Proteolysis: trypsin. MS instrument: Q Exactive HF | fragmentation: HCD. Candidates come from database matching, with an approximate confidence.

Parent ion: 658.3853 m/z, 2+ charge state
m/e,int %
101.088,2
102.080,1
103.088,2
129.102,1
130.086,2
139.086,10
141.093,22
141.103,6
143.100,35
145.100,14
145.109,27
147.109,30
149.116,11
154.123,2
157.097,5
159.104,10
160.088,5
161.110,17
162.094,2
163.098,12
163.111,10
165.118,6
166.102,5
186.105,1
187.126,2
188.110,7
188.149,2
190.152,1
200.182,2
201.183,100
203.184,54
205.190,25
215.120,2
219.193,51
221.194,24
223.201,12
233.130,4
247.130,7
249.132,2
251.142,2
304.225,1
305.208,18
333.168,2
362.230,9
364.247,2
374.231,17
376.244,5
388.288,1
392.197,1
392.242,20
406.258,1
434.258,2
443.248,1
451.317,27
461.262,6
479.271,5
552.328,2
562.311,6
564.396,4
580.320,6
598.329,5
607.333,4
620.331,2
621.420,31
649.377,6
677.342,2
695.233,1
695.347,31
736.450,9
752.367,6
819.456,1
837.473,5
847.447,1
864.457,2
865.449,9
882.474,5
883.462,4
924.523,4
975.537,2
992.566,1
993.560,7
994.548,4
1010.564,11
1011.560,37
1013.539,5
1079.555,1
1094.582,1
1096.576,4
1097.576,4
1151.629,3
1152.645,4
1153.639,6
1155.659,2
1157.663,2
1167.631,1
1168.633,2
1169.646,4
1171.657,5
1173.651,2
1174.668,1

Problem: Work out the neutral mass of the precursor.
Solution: 1314.756 Da, obtained as 2 × (m/z − 1.00728).

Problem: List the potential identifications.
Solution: {"(itraq8)-SSTN(deam)GLK(itraq8)": "firm"}

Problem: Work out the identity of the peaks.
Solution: 305.208 is intact tag, 364.247 is a1, 392.242 is b1, 451.317 is y1, 461.262 is b2-H2O, 479.271 is b2, 552.328 is a3, 562.311 is b3-H2O, 564.396 is y2, 580.320 is b3, 621.420 is y3, 649.377 is precursor-H2O 2+, 677.342 is b4-H2O, 695.347 is b4, 736.450 is y4, 752.367 is b5, 847.447 is b6-H2O, 865.449 is b6, 924.523 is y6

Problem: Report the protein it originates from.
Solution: Imidazole glycerol phosphate synthase subunit HisH (hisH, B0JFQ9), residues 190 to 196.

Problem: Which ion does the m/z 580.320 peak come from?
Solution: The m/z 580.320 peak is b3, meaning the first 3 residues (SST), charge 1+.